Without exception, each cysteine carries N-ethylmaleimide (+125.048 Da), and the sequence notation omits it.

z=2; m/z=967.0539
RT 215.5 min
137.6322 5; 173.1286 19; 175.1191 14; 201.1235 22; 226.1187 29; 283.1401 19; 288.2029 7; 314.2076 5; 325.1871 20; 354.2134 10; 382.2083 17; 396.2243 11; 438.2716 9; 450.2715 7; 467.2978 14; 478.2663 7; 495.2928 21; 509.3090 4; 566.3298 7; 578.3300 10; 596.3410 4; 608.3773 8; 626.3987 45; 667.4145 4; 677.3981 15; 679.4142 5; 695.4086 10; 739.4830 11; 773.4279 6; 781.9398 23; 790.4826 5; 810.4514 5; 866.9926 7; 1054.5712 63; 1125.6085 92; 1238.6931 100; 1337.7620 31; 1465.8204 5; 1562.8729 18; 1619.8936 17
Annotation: y1 175.1191; y2 288.2029; y5 626.3987; y6 739.4830; y8 1054.5712; y9 1125.6085; y10 1238.6931; y11 1337.7620; y12 1465.8204; y13 1562.8729; y13²⁺ 781.9398; y14 1619.8936; y14²⁺ 810.4514; y15²⁺ 866.9926; b2 201.1235; b3 314.2076; b6 596.3410; b7 695.4086; y13-NH3²⁺ 773.4279; b5-H2O 450.2715; b6-H2O 578.3300; b7-H2O 677.3981; b8-H2O 790.4826; a2 173.1286; a7 667.4145; PQ internal 226.1187; GPQ internal 283.1401; PQV internal 325.1871; GPQV internal 382.2083; LGPQ internal 396.2243; PQVL internal 438.2716; PQVLA internal 509.3090
Ranked matches: {"SILGPQVLASCLPQLIR": "near certain, 99%"}
Mass error: +3.4 ppm
Backbone bonds with an ion: 12 of 16
Taxon: Drosophila melanogaster
Observed mass: 1932.093 Da

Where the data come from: The sample was obtained from Drosophila melanogaster. Sample conditions: strain: S2R+; material: cells; genotype: control knockdown (lacZ dsRNA). The digesting enzyme was trypsin. Spectra were acquired by HCD fragmentation; the instrument was Q Exactive Plus.